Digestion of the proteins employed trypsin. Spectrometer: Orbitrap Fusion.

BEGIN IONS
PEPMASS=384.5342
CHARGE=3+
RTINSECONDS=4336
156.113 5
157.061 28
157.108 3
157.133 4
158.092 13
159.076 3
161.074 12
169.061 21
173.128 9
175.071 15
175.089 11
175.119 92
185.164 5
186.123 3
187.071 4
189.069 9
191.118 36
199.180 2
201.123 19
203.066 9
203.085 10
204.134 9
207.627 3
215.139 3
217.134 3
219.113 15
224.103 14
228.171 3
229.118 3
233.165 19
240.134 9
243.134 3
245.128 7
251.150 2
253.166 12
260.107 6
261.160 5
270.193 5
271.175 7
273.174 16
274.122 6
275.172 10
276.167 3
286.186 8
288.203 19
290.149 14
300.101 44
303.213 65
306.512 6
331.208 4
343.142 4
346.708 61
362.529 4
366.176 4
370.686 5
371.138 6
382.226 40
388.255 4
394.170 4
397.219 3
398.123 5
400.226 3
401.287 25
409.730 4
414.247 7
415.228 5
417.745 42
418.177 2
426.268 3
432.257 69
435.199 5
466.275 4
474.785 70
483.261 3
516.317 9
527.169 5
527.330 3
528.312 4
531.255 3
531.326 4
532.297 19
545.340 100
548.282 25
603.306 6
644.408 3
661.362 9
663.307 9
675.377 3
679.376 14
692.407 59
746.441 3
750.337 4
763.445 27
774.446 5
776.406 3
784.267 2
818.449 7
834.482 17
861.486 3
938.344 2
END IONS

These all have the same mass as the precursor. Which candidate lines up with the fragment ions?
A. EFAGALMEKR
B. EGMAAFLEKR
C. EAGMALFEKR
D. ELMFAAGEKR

B; EGMAAFLEKR. Matched b and y ion counts: 3 for A, 13 for B, 7 for C and 5 for D.

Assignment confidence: 99%
Fragment matches:
y1-H2O	157.11
y1-NH3	158.09
a2	159.08
int(GM-CO)	161.07
b2-H2O	169.06
int(MA-CO)	175.09
y1	175.12
b2	187.07
int(GM)	189.07
int(AF-CO)	191.12
int(MA)	203.09
y3-H2O²⁺	207.63
int(LE-CO)	215.14
int(AF)	219.11
int(FL-CO)	233.17
int(LE)	243.13
int(GMA)	260.11
int(FL)	261.16
y4²⁺	273.17
int(MAA)	274.12
y2-NH3	286.19
int(AAF)	290.15
b3-H2O	300.10
y2	303.21
y5²⁺	346.71
b4-H2O	371.14
y6²⁺	382.23
y3-H2O	414.25
y3-NH3	415.23
y7²⁺	417.75
y3	432.26
y8²⁺	483.26
y4-H2O	527.33
y4-NH3	528.31
y4	545.34
y5-NH3	675.38
y5	692.41
y6	763.45
y7	834.48